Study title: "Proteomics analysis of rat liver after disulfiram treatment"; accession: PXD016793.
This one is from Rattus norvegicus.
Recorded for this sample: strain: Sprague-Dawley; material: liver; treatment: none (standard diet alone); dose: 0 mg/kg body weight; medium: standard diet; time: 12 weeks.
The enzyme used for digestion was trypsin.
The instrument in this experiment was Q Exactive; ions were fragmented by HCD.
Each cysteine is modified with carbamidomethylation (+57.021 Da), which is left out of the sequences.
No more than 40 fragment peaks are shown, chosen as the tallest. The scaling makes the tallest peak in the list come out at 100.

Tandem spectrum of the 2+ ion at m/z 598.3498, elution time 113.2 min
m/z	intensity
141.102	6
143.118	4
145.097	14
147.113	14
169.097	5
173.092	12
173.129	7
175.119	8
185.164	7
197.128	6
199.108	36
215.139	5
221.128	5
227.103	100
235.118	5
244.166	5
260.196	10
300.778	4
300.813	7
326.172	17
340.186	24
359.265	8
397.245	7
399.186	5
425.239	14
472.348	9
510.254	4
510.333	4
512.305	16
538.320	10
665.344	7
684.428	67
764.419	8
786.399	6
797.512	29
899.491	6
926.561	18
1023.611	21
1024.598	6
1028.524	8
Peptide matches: {"ATPEIPDIVLK": "99%"}
Modifications: none | Elemental formula: C55H94N12O17 | Theoretical neutral mass: 1194.6860 Da | Error: -0.8 ppm | Intensity explained: 76% | Bond coverage: 8 of 10 | Precursor neutral mass: 1194.685 Da | Order not shown by the fragments: A1-T2, P6-D7
What each peak is:
141.102	6	n/a
143.118	4	n/a
145.097	14	a2
147.113	14	y1
169.097	5	n/a
173.092	12	b2
173.129	7	n/a
175.119	8	n/a
185.164	7	n/a
197.128	6	n/a
199.108	36	TP internal
215.139	5	n/a
221.128	5	n/a
227.103	100	PE internal
235.118	5	n/a
244.166	5	n/a
260.196	10	y2
300.778	4	n/a
300.813	7	n/a
326.172	17	IPD internal
340.186	24	PEI internal
359.265	8	y3
397.245	7	n/a
399.186	5	b4
425.239	14	PDIV internal
472.348	9	y4
510.254	4	n/a
510.333	4	n/a
512.305	16	y9++
538.320	10	PDIVL internal
665.344	7	n/a
684.428	67	y6
764.419	8	n/a
786.399	6	n/a
797.512	29	y7
899.491	6	n/a
926.561	18	y8
1023.611	21	y9
1024.598	6	n/a
1028.524	8	n/a